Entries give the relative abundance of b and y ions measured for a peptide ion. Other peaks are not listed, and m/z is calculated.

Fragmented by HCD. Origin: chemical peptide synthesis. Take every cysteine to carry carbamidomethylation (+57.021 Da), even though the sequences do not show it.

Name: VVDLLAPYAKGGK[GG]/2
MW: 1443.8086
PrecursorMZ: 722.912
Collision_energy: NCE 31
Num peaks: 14
199.144 10 b2
261.156 4 y1
314.171 44 b3
417.727 4 y7^2+
427.255 18 b4
503.294 9 y4
540.339 7 b5
611.376 4 b6
737.394 4 y6
834.447 100 y7
905.484 64 y8
1018.568 25 y9
1131.652 5 y10
1246.679 13 y11

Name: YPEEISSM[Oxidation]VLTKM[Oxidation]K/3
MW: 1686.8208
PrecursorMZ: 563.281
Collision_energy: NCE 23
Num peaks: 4
261.123 25 b2
528.775 25 y9^2+
714.360 100 y12^2+
762.886 100 y13^2+

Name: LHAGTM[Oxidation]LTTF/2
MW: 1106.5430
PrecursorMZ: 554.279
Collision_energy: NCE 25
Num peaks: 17
166.086 53 y1
251.150 25 b2
267.134 100 y2
314.150 7 b6^2+
322.187 8 b3
368.182 8 y3
370.692 8 b7^2+
379.209 1 b4
421.215 31 b8^2+
471.739 9 b9^2+
480.257 4 b5
481.266 2 y4
627.292 26 b6
628.301 6 y5
740.376 42 b7
841.424 54 b8
942.471 21 b9

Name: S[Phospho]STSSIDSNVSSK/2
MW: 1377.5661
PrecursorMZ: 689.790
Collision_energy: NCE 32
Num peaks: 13
147.113 12 y1
234.145 23 y2
255.038 8 b2
321.177 59 y3
356.085 9 b3
420.245 13 y4
534.288 13 y5
621.320 44 y6
736.347 100 y7
849.431 56 y8
936.463 72 y9
1023.495 60 y10
1124.543 6 y11

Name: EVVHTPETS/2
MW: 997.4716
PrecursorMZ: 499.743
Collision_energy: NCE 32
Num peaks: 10
106.050 88 y1
207.098 100 y2
229.118 19 b2
433.193 14 y4
465.246 30 b4
534.241 10 y5
566.293 77 b5
770.368 13 y7
792.389 64 b7
893.436 7 b8

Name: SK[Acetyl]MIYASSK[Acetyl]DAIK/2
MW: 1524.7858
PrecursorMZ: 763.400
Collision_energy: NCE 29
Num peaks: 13
147.113 5 y1
258.145 100 b2
389.185 79 b3
502.269 13 b4
616.366 5 y5
665.333 2 b5
703.398 12 y6
736.370 1 b6
790.430 30 y7
861.468 42 y8
1024.531 85 y9
1137.615 38 y10
1268.656 49 y11